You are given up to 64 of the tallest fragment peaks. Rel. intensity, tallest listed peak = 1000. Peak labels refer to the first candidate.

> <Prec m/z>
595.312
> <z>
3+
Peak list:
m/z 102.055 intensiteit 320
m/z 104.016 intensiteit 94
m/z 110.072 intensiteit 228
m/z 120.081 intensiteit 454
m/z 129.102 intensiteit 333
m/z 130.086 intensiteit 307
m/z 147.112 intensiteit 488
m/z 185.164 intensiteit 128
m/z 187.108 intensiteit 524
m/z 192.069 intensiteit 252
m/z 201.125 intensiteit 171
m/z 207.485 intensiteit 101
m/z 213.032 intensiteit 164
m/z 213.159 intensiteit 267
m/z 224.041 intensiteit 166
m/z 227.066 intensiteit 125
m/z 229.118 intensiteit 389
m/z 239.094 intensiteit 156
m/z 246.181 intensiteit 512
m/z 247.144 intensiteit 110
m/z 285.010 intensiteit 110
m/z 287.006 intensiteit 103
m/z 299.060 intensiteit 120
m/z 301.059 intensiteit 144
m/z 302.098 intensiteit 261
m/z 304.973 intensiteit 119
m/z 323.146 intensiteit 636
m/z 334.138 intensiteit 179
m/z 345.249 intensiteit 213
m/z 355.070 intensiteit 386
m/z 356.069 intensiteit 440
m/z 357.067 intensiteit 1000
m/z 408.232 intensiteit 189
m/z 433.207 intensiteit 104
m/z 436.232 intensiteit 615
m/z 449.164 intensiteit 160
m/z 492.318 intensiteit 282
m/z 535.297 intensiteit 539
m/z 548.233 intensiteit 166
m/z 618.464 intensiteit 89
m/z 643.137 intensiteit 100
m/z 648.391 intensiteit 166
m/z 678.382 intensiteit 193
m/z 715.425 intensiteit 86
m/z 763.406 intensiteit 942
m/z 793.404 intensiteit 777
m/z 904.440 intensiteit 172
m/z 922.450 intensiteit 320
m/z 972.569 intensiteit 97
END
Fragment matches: 147.11 -> y1, 246.18 -> y2, 345.25 -> y3, 492.32 -> y4, 678.38 -> y6, 793.40 -> y7, 922.45 -> y8, 323.15 -> b3, 436.23 -> b4, 535.30 -> b5, 648.39 -> b6, 763.41 -> b7, 129.10 -> y1-H2O, 130.09 -> y1-NH3, 904.44 -> y8-H2O, 408.23 -> a4, 185.16 -> int(IV-CO), 201.13 -> int(LD-CO), 213.16 -> int(IV), 229.12 -> int(LD), 247.14 -> int(FV), 302.10 -> int(EDG), 334.14 -> int(GEF), 433.21 -> int(GEFV), 449.16 -> int(DGEF), 102.06 -> Imm-E, 110.07 -> Imm-H, 120.08 -> Imm-F
Possible sequences:
1. GQHIVLDVEDGEFVVK	99%
Molecular formula: C80H126N20O26
Share of listed intensity explained: 68%
Taxon: Bacillus subtilis

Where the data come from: Sample source (organism): Bacillus subtilis subsp. subtilis str. 168. Sample details: strain: 168. Proteins were proteolysed with trypsin. Source instrument: Q Exactive.